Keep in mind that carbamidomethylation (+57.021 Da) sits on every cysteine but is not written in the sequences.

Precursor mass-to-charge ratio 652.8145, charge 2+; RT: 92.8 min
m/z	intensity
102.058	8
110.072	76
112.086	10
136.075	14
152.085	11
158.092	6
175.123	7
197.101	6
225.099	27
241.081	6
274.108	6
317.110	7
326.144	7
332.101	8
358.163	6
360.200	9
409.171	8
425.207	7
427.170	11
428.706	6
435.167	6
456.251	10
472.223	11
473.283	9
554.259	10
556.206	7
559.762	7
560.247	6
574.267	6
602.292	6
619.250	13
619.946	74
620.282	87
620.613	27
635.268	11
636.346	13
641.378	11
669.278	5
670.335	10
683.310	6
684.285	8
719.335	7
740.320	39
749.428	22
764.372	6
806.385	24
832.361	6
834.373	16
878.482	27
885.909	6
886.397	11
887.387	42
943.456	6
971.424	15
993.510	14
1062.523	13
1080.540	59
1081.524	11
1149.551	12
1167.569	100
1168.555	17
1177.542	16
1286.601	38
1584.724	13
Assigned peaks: 360.200 y3 +GQR | 473.283 y4 +L | 636.346 y5 +Y | 749.428 y6 +L | 878.482 y7 +E | 993.510 y8 +D | 1080.540 y9 +S | 1167.569 y10 +S | 225.099 b2 +HS | 556.206 b5 +SDE | 669.278 b6 +L | 832.361 b7 +Y | 158.092 y1-NH3 | 456.251 y4-NH3 | 1062.523 y9-H2O | 1149.551 y10-H2O | 326.144 b6-H2O²⁺ | 197.101 a2 | 358.163 int DEL | 110.072 imm H | 112.086 imm R-NH3 | 136.075 imm Y
Hits:
* HSSDELYLGQR | 0.65
* HSSDEIYLGQR | 0.35
Mass alone cannot separate the I and L versions.
Neutral mass: 1303.614 Da

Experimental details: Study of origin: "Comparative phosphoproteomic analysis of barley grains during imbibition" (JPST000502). Embryos from imbibed half-grains were extracted in 8 M urea, digested with Lys-C and trypsin, and SDB-XC desalted. Phosphopeptides were enriched by HAMMOC titania tips and analysed by LC-MS/MS on a TripleTOF 5600. Recorded for this sample: organism: Hordeum vulgare; strain: Golden Promise; material: embryo; extract: phosphopeptide enrichment (HAMMOC, titania). Enzyme: trypsin. Mass spectrometer used: TripleTOF 5600.